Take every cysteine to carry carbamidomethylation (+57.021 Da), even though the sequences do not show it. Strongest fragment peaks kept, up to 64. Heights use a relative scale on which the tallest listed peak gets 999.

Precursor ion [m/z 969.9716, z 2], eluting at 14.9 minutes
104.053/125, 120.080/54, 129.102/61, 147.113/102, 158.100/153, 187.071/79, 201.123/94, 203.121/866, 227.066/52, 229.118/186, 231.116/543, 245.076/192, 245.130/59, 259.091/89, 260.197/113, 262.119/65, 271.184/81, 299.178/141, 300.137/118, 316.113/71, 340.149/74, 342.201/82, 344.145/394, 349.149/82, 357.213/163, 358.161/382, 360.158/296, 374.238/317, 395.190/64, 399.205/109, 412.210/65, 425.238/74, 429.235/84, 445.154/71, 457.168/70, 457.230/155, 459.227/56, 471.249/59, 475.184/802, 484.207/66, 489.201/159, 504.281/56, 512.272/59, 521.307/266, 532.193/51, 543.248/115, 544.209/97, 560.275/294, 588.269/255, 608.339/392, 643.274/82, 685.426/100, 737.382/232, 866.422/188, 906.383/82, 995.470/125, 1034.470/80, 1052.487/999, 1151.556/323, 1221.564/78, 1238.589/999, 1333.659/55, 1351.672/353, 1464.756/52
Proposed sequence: MVEDLISVGEEESFNLK
Conf.: 99%
Calculated monoisotopic mass: 1937.9292 Da | Precursor mass error: -0.3 ppm | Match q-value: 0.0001 | Residues whose order the peaks leave open: M1-V2
Annotation:
104.053/125 imm(M), 120.080/54 imm(F), 129.102/61 y1-H2O, 147.113/102 y1, 158.100/153 none, 187.071/79 int GE, 201.123/94 int IS, 203.121/866 a2, 227.066/52 int ED-H2O, 229.118/186 int VE, 231.116/543 b2, 245.076/192 int ED, 245.130/59 none, 259.091/89 int EE, 260.197/113 y2, 262.119/65 int FN, 271.184/81 none, 299.178/141 none, 300.137/118 none, 316.113/71 int GEE, 340.149/74 int EDL-H2O, 342.201/82 int DLI, 344.145/394 int VED, 349.149/82 int SFN, 357.213/163 y3-NH3, 358.161/382 int EDL, 360.158/296 b3, 374.238/317 y3, 395.190/64 none, 399.205/109 none, 412.210/65 none, 425.238/74 none, 429.235/84 int DLIS, 445.154/71 int GEEE, 457.168/70 none, 457.230/155 int VEDL, 459.227/56 none, 471.249/59 none, 475.184/802 b4, 484.207/66 none, 489.201/159 none, 504.281/56 y4-NH3, 512.272/59 none, 521.307/266 y4, 532.193/51 none, 543.248/115 none, 544.209/97 none, 560.275/294 a5, 588.269/255 b5, 608.339/392 y5, 643.274/82 none, 685.426/100 none, 737.382/232 y6, 866.422/188 y7, 906.383/82 none, 995.470/125 y8, 1034.470/80 y9-H2O, 1052.487/999 y9, 1151.556/323 y10, 1221.564/78 y11-NH3, 1238.589/999 y11, 1333.659/55 y12-H2O, 1351.672/353 y12, 1464.756/52 y13

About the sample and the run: Proteolysis: trypsin. The measurements were made on Orbitrap Fusion Lumos.